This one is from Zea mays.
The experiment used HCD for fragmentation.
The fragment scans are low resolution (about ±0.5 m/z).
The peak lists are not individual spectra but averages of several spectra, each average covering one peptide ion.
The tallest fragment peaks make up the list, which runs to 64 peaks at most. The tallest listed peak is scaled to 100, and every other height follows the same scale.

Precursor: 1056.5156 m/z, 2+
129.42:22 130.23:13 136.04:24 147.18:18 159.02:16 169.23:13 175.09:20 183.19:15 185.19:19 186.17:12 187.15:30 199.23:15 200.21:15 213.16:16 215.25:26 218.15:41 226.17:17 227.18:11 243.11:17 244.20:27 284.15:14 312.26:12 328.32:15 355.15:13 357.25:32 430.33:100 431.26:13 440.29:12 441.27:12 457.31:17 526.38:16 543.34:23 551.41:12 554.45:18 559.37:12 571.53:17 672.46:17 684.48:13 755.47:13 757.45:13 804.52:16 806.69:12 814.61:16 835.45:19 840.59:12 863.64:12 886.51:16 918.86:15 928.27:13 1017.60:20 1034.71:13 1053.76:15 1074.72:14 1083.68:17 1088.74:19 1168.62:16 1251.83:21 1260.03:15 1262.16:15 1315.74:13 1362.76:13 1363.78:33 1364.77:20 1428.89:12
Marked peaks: 147.18: y1 | 218.15: y2 | 430.33: y4 | 543.34: y5 | 672.46: y6 | 835.45: y7 | 1168.62: y10 | 1315.74: y11 | 215.25: b2 | 328.32: b3 | 457.31: b4 | 684.48: b6 | 200.21: y2-H2O | 526.38: y5-NH3 | 187.15: a2 | 136.04: Y immonium | 431.26: y4 isotope
First choice: TILENILM[+15.9949]DSMYEIPDAK [98%]
Modifications: oxidation on M8
Formula: C92H150N20O32S2
Explained intensity: 36%